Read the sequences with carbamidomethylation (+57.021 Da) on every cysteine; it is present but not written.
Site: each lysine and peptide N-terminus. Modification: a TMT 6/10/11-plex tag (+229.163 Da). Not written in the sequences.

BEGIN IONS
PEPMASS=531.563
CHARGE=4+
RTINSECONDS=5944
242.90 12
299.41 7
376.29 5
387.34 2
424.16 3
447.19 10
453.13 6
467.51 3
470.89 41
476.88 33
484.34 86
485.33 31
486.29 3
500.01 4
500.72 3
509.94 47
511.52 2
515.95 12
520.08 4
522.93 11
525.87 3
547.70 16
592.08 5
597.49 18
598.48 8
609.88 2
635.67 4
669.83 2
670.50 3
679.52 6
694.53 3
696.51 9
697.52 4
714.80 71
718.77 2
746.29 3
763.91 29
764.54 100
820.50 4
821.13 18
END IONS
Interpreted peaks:
y3: 387.34
y4: 484.34
y4^2: 242.90
y5: 597.49
y5^2: 299.41
y6: 696.51
b9^2: 592.08
b12^2: 714.80
b12^3: 476.88
b13^2: 763.91
b13^3: 509.94
b14^2: 820.50
b14^3: 547.70
y4+i: 485.33
y5+i: 598.48
y6+i: 697.52
Putative peptide: SHFTRPAGVSSAVIPVLR - probable
Molecular formula: C93[13C]4H160N27[15N]O25 | Calculated monoisotopic mass: 2122.2214 Da | Backbone bonds with an ion: 5 of 17 | Source protein: Nucleolar pre-ribosomal-associated protein 1 (URB1, O60287) | Residues: 1282-1299 | Measured neutral mass: 2122.223 Da

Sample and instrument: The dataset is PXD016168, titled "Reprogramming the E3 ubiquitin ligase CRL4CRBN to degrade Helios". The sample is from Homo sapiens. Conditions of this sample: run type: fraction series; strain: Jurkat; material: cells; health: T-cell acute lymphoblastic leukemia cell line; time: 4 hours; tmt channels: vehicle (DMSO) x3, ALV1 1 µM, ALV2 1 µM; fraction: 12. Digested with trypsin. Spectra were acquired by CID fragmentation; the instrument was Orbitrap Fusion Lumos. Fragments were measured at unit resolution, so match them within 0.5 m/z.